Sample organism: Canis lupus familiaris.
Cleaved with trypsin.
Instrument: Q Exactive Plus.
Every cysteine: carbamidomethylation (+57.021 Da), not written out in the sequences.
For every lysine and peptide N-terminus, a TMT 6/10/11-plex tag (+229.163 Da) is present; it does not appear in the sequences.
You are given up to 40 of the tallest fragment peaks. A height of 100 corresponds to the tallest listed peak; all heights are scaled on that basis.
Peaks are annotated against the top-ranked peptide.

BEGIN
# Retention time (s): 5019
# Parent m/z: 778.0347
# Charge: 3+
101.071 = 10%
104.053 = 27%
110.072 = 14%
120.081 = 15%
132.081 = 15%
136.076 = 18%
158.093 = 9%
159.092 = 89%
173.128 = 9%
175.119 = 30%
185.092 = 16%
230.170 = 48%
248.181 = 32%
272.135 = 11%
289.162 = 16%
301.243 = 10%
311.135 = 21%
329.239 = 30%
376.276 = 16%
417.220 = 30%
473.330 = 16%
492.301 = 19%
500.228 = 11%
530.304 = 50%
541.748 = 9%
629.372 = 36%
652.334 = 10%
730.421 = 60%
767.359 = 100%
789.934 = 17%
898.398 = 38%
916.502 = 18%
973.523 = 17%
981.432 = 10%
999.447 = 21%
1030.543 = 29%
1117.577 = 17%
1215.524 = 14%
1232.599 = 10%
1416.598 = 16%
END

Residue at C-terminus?
Arginine (R)

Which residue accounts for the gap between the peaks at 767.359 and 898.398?
The difference is 131.039, which corresponds to methionine (M), residue mass 131.040.

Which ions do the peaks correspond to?
175.119 y1, 289.162 y2, 417.220 y3, 530.304 y4, 629.372 y5, 730.421 y6, 916.502 y7, 973.523 y8, 1030.543 y9, 1117.577 y10, 1232.599 y11, 329.239 b1, 492.301 b2, 652.334 b3, 767.359 b4, 898.398 b5, 999.447 b6, 1215.524 b8, 1416.598 b11, 158.093 y1-17, 272.135 y2-17, 981.432 b6-18, 301.243 a1, 101.071 Imm-Q, 104.053 Imm-M, 136.076 Imm-Y, 159.092 Imm-W, 230.170 tag ion

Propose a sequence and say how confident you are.
VYCDMTTDSGGWTVIQNR
Certainty: 0.99

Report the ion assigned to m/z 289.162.
You are looking at y2 at m/z 289.162, which corresponds to the last 2 residues (NR), charge 1+.

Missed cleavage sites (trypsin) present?
Zero.

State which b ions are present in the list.
b1, b2, b3, b4, b5, b6, b8 and b11.

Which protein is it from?
Fibrinogen beta chain (A0A8C0RFP0), residues 272 to 289 (not unique: other genes encoding it, 2).